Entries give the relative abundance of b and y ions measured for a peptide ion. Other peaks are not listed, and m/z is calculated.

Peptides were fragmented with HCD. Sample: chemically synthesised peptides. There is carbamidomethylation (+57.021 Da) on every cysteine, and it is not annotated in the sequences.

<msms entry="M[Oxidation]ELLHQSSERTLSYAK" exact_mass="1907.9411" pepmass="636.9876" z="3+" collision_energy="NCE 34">
<Mz>147.113 218.150 277.085 381.213 390.169 419.743 468.245 503.253 527.780 571.296 614.293 635.325 640.312 664.817 682.377 703.855 721.359 760.397 764.875 768.371 816.939 846.406 855.403 881.460 1054.553 1141.585 1269.643 1406.702</Mz>
<intensity>480 280 450 90 510 30 90 60 30 140 40 350 100 30 50 1000 60 500 230 30 340 80 30 90 50 290 200 20</intensity>
<annotation>"y1" "y2" "b2" "y3" "b3" "y7^2" "y4" "b4" "y9^2" "y10^2" "b10^2" "y11^2" "b5" "b11^2" "y6" "y12^2" "b12^2" "y13^2" "b13^2" "b6" "y14^2" "b14^2" "b7" "y15^2" "y9" "y10" "y11" "y12"</annotation>
</msms>

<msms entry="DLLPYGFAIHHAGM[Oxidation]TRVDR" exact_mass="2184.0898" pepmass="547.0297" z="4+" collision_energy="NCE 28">
<Mz>175.119 229.118 342.202 353.510 461.232 528.600 529.762 547.601 582.955 598.291 615.306 653.000 654.833 690.352 763.886 792.397 793.398 873.928</Mz>
<intensity>60 370 70 20 30 170 60 40 170 80 1000 80 40 60 50 210 70 80</intensity>
<annotation>"y1" "b2" "b3" "y9^3" "y8^2" "y14^3" "y9^2" "b15^3" "y15^3" "y10^2" "y16^3" "y17^3" "y11^2" "y12^2" "y13^2" "y14^2" "y6" "y15^2"</annotation>
</msms>

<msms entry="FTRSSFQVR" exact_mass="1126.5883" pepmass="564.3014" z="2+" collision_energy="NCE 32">
<Mz>175.119 249.123 274.187 405.224 427.711 440.243 490.767 579.289 636.346 723.378 726.357 854.416 953.484</Mz>
<intensity>1000 200 90 180 90 160 170 110 280 800 260 590 250</intensity>
<annotation>"y1" "b2" "y2" "b3" "b7^2" "y7^2" "y8^2" "b5" "y5" "y6" "b6" "b7" "b8"</annotation>
</msms>

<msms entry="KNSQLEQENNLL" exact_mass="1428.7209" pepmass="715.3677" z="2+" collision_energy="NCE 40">
<Mz>132.102 243.145 245.186 330.177 350.685 458.236 571.320 700.362 828.421 957.464 1071.506 1185.549</Mz>
<intensity>362 552 517 241 138 655 1000 1000 517 414 293 190</intensity>
<annotation>"y1" "b2" "y2" "b3" "b6^2" "b4" "b5" "b6" "b7" "b8" "b9" "b10"</annotation>
</msms>

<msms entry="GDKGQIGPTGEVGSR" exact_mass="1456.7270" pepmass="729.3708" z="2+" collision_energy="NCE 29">
<Mz>175.119 262.151 301.151 319.172 358.172 418.241 486.231 599.315 604.305 643.347 656.336 700.860 705.353 802.405 854.437 859.427 972.511 1040.501 1100.569 1139.569 1157.591</Mz>
<intensity>30 10 40 70 80 80 180 290 50 220 80 20 20 290 20 1000 420 30 90 20 270</intensity>
<annotation>"y1" "y2" "b3" "y3" "b4" "y4" "b5" "b6" "y6" "y13^2" "b7" "y14^2" "y7" "y8" "b9" "y9" "y10" "b11" "y11" "b12" "y12"</annotation>
</msms>

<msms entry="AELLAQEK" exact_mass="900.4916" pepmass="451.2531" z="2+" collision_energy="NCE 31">
<Mz>147.113 201.087 276.155 294.671 314.171 351.213 404.214 427.255 475.251 588.335 701.419 830.462</Mz>
<intensity>60 1000 180 30 200 30 150 20 860 710 680 70</intensity>
<annotation>"y1" "b2" "y2" "y5^2" "b3" "y6^2" "y3" "b4" "y4" "y5" "y6" "y7"</annotation>
</msms>

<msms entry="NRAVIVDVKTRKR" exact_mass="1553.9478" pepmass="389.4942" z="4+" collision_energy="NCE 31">
<Mz>175.119 263.180 271.151 280.685 301.523 303.214 334.545 342.188 344.732 394.267 434.256 441.257 451.780 501.314 554.341 557.856 560.363 688.458 768.436</Mz>
<intensity>180 50 90 20 10 30 30 280 120 490 10 830 1000 890 430 210 20 20 40</intensity>
<annotation>"y1" "y6^3" "b2" "y4^2" "y7^3" "y2" "y8^3" "b3" "y5^2" "y6^2" "b8^2" "b4" "y7^2" "y8^2" "b5" "y9^2" "y4" "y5" "b7"</annotation>
</msms>

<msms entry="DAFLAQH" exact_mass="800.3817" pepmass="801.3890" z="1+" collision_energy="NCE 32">
<Mz>156.077 187.071 284.135 334.140 355.172 447.224 468.257 518.261 615.325 686.362</Mz>
<intensity>750 110 160 1000 330 430 120 230 80 30</intensity>
<annotation>"y1" "b2" "y2" "b3" "y3" "b4" "y4" "b5" "y5" "y6"</annotation>
</msms>

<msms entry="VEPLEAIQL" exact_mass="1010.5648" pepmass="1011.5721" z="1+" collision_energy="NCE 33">
<Mz>132.102 229.118 260.160 326.171 373.245 439.255 444.282 568.298 573.324 639.335 752.419 783.461 880.477</Mz>
<intensity>10 370 280 280 80 210 20 280 20 1000 190 190 30</intensity>
<annotation>"y1" "b2" "y2" "b3" "y3" "b4" "y4" "b5" "y5" "b6" "b7" "y7" "b8"</annotation>
</msms>

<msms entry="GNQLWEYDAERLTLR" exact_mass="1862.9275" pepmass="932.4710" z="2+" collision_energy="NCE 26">
<Mz>175.119 300.130 389.251 413.214 429.761 502.335 568.807 599.294 658.436 728.336 846.939 858.516 891.400 1006.427 1136.606 1451.728</Mz>
<intensity>380 260 40 230 270 160 270 220 300 70 60 1000 50 250 60 60</intensity>
<annotation>"y1" "b3" "y3" "b4" "y7^2" "y4" "y9^2" "b5" "y5" "b6" "y13^2" "y7" "b7" "b8" "y9" "y11"</annotation>
</msms>